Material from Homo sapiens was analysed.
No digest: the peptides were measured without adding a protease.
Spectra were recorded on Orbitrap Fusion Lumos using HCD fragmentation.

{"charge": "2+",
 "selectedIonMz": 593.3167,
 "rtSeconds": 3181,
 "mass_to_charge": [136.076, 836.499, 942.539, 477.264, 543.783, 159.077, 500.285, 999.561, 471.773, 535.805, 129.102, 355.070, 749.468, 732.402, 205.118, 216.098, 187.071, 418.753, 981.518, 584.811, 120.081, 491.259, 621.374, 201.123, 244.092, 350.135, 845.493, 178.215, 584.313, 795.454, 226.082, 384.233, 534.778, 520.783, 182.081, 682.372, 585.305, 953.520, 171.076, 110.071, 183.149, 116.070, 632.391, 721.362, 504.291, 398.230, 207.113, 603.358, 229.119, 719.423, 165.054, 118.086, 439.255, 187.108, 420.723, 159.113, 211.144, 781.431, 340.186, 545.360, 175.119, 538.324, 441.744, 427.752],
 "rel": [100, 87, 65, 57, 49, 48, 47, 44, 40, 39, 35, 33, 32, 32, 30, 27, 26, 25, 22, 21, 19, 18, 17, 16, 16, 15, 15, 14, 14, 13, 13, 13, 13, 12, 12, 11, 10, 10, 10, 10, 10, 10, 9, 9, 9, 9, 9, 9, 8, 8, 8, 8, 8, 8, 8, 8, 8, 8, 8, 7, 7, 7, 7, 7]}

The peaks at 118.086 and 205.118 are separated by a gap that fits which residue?
The gap is 87.032, which matches serine (S), residue mass 87.032.

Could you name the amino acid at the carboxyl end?
Valine (V)

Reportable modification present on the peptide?
No reportable modification.

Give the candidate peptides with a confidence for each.
DAYSKRFISV
ID confidence: 0.99
Other contenders: none close

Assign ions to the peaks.
118.09 y1, 120.08 immonium F, 136.08 immonium Y, 159.08 a2, 187.07 b2, 187.11 y2-H2O, 201.12 IS internal, 205.12 y2, 350.14 b3, 418.75 y7 2+, 491.26 b8 2+, 500.29 y8 2+, 504.29 RFIS internal, 534.78 b9 2+, 535.81 y9 2+, 545.36 KRFI internal, 584.31 parent-H2O 2+, 603.36 y5-H2O, 621.37 y5, 721.36 b6, 749.47 y6, 836.50 y7, 953.52 a8, 981.52 b8, 999.56 y8

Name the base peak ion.
The ion observed at m/z 136.076 is immonium Y. It represents the immonium ion of tyrosine.

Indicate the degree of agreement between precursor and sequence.
The error is -0.1 ppm, given a calculated m/z of 593.3168.